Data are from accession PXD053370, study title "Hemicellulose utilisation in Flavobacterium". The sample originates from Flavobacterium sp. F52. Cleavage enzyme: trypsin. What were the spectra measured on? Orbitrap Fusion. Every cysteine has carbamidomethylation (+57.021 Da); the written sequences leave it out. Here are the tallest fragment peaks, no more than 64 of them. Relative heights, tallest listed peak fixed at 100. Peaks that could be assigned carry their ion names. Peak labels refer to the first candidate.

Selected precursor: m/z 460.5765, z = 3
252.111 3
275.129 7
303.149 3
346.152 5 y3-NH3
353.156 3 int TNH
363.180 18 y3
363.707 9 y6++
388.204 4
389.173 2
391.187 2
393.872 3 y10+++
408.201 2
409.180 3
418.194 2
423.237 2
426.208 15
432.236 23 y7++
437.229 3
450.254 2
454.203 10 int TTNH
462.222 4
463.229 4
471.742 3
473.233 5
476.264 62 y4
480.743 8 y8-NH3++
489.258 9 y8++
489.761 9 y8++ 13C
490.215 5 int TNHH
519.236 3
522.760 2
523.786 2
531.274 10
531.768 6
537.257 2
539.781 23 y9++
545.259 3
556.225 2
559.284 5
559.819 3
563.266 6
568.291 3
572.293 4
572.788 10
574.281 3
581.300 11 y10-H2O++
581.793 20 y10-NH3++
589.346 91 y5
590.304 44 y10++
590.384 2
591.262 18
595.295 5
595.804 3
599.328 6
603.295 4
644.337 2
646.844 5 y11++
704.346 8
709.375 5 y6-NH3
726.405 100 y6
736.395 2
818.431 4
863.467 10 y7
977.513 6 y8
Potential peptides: {"SLTTNHHIIMGR": "99%"}
Mods: none | Monoisotopic mass: 1378.7140 Da | Mass error: -4.5 ppm | Bond coverage: 9 of 11 | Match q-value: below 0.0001 | Residues the ladder does not order: M10-R12